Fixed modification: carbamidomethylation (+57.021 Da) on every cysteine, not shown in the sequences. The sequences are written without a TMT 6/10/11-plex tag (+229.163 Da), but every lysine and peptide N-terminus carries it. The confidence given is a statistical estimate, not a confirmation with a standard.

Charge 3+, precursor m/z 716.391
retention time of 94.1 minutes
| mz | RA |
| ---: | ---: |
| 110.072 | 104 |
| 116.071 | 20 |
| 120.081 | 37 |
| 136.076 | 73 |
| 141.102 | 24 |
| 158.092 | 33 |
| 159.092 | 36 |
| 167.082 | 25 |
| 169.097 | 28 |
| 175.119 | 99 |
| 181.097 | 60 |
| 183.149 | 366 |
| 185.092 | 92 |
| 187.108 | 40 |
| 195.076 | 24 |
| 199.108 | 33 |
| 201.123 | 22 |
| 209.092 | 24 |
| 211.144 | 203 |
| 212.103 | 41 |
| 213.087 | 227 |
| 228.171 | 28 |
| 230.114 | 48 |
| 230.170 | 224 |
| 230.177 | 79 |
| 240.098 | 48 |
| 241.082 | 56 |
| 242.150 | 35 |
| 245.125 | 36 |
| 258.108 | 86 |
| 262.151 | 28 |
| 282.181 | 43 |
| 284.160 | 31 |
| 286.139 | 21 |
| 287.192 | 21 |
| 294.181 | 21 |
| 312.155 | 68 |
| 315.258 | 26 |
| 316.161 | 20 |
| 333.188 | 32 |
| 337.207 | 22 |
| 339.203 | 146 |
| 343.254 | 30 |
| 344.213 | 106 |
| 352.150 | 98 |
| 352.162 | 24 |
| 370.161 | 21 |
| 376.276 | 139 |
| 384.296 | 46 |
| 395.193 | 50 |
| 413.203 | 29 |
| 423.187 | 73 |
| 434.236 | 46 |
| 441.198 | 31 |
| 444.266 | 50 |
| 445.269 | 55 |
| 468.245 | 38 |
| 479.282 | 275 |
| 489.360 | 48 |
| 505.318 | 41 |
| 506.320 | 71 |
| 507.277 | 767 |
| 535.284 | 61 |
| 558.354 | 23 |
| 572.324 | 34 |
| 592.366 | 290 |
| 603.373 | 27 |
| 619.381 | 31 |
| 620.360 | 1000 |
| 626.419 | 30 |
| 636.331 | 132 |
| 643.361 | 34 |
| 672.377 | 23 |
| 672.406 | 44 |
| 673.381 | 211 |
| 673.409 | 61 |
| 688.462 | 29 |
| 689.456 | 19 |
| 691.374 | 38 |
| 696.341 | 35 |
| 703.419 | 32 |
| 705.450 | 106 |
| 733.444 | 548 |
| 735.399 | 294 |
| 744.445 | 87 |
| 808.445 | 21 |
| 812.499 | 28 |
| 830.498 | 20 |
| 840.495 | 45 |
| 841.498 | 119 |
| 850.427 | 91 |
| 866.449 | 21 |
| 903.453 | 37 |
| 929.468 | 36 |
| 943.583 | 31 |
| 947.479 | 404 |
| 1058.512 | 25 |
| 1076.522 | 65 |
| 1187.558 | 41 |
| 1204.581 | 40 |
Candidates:
#1 GGYIIPIQEPDVTTTASR [0.99]
Mods: only the fixed ones
Molecular formula: C92[13C]4H156N23[15N]O31
Backbone bonds with an ion: 17 of 17
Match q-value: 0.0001
From protein: Sucrase-isomaltase, intestinal (SI, P14410)
Protein positions: 793-810
Species: Homo sapiens
Order not fixed by the main ion series: none
Peak assignments:
175.119: y1
262.151: y2
333.188: y3
434.236: y4
535.284: y5
636.331: y6
735.399: y7
850.427: y8
947.479: y9
1076.522: y10
1204.581: y11
287.192: b1
344.213: b2
507.277: b3
620.360: b4
733.444: b5
830.498: b6
943.583: b7
158.092: y1-NH3
245.125: y2-NH3
316.161: y3-NH3
929.468: y9-H2O
1058.512: y10-H2O
1187.558: y11-NH3
479.282: a3
592.366: a4
705.450: a5
183.149: int(IP-CO)
185.092: int(PD-CO)
201.123: int(VT)
211.144: int(IP)
213.087: int(PD)
230.114: int(QE-CO)
240.098: int(QE-H2O)
242.150: int(IQ)
258.108: int(QE)
312.155: int(PDV)
339.203: int(PIQ)
413.203: int(PDVT)
441.198: int(EPDV)
468.245: int(PIQE)
136.076: imm Y
230.170: intact tag

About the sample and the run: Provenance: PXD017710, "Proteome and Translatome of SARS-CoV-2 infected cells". Sample species: Homo sapiens. Sample conditions: run type: fraction series; material: cells; fraction: 3. The peptides come from proteins digested with trypsin. Data were collected with HCD fragmentation on Q Exactive HF.